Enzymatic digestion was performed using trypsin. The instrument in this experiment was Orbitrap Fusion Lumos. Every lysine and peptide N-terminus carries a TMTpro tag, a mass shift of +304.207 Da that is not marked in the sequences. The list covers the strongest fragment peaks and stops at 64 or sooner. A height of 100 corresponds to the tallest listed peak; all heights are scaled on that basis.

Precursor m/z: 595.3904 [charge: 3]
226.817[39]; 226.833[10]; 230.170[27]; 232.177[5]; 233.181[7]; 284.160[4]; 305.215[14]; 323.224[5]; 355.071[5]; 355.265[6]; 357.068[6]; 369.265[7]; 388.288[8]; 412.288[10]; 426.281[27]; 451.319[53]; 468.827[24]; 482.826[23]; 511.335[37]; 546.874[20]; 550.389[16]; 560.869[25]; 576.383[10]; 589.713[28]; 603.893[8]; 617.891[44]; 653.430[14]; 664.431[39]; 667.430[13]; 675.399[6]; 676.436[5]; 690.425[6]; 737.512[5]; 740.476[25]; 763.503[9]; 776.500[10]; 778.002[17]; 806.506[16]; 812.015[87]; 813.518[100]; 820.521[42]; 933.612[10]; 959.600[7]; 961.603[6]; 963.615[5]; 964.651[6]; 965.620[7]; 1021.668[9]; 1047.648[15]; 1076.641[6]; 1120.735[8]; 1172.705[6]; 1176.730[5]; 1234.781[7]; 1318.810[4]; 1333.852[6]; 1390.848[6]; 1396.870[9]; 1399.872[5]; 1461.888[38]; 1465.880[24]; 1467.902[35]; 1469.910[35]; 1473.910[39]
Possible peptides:
1. KNIGVNVK: 99%
Elemental formula: C62[13C]21H145N15[15N]6O20
Calculated mass: 1783.1501 Da
Precursor error: -0.4 ppm
Share of listed intensity explained: 38%
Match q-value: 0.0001
Neutral mass: 1783.149 Da
Matched peaks:
451.319 → y1
617.891 → b6^2+
820.521 → y5
664.431 → y3
511.335 → b4^2+
589.713 → parent-NH3^3+
426.281 → b2^2+
560.869 → b5^2+
482.826 → b3^2+
550.389 → y2
1047.648 → y7
305.215 → tag ion
667.430 → b7^2+
933.612 → y6
763.503 → y4
1021.668 → b4
1120.735 → b5
1234.781 → b6
369.265 → b1^2+
1333.852 → b7
964.651 → b3
737.512 → b1